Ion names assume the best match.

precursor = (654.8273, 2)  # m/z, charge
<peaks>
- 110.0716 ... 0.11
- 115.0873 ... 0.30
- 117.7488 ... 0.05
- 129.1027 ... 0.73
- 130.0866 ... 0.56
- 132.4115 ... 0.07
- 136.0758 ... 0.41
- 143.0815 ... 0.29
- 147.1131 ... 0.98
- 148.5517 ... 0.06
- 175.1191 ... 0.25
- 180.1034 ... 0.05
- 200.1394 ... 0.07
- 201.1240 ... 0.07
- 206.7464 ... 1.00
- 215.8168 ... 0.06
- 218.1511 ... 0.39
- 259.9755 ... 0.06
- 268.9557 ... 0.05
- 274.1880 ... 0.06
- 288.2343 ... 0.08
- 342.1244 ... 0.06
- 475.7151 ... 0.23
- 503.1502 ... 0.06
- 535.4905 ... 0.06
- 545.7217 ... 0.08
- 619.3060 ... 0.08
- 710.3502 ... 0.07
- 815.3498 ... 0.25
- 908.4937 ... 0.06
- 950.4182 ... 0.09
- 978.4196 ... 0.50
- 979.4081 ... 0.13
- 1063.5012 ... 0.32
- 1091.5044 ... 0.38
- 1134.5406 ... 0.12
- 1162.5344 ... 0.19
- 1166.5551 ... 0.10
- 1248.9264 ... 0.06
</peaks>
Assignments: y1 +K = 147.1131, y2 +A = 218.1511, y7 = 908.4937, y9 +EE = 1166.5551, y10++ +A = 619.3060, b2 +AA = 143.0815, b7 = 815.3498, b8 +Y = 978.4196, b9 +L = 1091.5044, b10 +A = 1162.5344, y1-H2O = 129.1027, y1-NH3 = 130.0866, y2-H2O = 200.1394, y2-NH3 = 201.1240, a2 = 115.0873, a8 = 950.4182, a9 = 1063.5012, a10 = 1134.5406, immonium Y = 136.0758
Candidate peptides:
* AAEEEREYLAK (prob. 98%)
Modifications: none
Molecular formula: C56H89N15O21
Error: +3.3 ppm
Bond coverage: 7 of 10
Taxon: Pyrococcus furiosus

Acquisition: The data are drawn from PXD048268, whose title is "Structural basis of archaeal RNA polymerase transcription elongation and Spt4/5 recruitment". The specimen is from Pyrococcus furiosus. Experimental condition: material: His-tag affinity eluate from cell lysate; genotype: His-tagged rpoD (RNA polymerase subunit D); treatment: pulldown bait: His-tagged RNA polymerase; time: 12 hours growth; medium: half-strength SME with yeast extract, peptone, pyruvate; setting: 95 °C, anaerobic. The digesting enzyme was trypsin. Spectra from Q Exactive HF.